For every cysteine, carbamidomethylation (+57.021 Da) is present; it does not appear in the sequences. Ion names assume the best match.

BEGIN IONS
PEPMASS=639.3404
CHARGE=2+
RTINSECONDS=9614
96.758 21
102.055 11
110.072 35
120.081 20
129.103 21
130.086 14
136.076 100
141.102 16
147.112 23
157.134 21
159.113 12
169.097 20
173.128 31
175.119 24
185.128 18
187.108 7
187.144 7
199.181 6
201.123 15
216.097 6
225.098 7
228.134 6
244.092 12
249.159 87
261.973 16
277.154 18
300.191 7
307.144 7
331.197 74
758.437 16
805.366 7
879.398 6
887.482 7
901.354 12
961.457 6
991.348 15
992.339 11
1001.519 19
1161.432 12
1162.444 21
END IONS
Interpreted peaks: 147.112 is y1 +K, 331.197 is y3 +PS, 758.437 is y8, 887.482 is y9 +E, 1001.519 is y10 +N, 277.154 is b2 +YL, 129.103 is y1-H2O, 130.086 is y1-NH3, 249.159 is a2, 173.128 is internal IS-CO, 201.123 is internal IS, 216.097 is internal NE-CO, 228.134 is internal LN, 244.092 is internal NE, 102.055 is imm(E), 136.076 is imm(Y)
Best candidate: YLNEGGISIPSK
Confidence: 90%
Competing matches: none found
Modifications: none
Chemical formula: C57H92N14O19
Calculated monoisotopic mass: 1276.6663 Da
Mass error: -0.1 ppm
Explained intensity: 58%
Bond coverage: 5 of 11
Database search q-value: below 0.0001
Precursor neutral mass: 1276.666 Da

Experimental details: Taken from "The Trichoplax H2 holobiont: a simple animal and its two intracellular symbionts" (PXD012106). The sample derives from Trichoplax sp. H2. Protease: trypsin. Fragment spectra were generated by HCD and measured on Q Exactive.